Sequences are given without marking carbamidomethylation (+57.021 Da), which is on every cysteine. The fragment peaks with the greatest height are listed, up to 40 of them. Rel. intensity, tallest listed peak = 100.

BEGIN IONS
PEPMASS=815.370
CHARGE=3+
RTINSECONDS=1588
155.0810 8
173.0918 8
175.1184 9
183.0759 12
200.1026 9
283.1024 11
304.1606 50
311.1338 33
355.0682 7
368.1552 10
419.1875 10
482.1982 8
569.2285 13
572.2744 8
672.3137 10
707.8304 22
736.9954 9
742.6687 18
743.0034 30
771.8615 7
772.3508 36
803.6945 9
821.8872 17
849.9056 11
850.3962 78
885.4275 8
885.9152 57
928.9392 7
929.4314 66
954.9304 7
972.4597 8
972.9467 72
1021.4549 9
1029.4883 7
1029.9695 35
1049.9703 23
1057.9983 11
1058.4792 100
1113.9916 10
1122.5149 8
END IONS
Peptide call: EAQGNSSAGVEAAEQ(deam)RPVEDGERG - high
Modifications: deamidation on Q15
Intensity explained: 74%
Bonds covered: 12 of 23
Protein: Phostensin (PPP1R18, Q6NYC8)
Protein positions: 302-325
Organism: Homo sapiens
Measured neutral mass: 2443.088 Da
Stretches of unproven order: E1-A2, A13-E14, Q15-G24
Fragment assignments: 173.0918 [a2], 183.0759 [b2-18], 200.1026 [internal AQ], 311.1338 [b3-18], 368.1552 [b4-18], 482.1982 [b5-18], 569.2285 [b6-18], 572.2744 [y10(2+)], 672.3137 [y12(2+)], 707.8304 [y13(2+)], 772.3508 [y14(2+)], 821.8872 [y15(2+)], 850.3962 [y16(2+)], 885.9152 [y17(2+)], 929.4314 [y18(2+)], 972.9467 [y19(2+)], 1021.4549 [y20-17(2+)], 1029.9695 [y20(2+)], 1049.9703 [y21-17(2+)], 1058.4792 [y21(2+)], 1113.9916 [y22-17(2+)], 1122.5149 [y22(2+)]

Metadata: The material is from Homo sapiens. Fragmentation: HCD.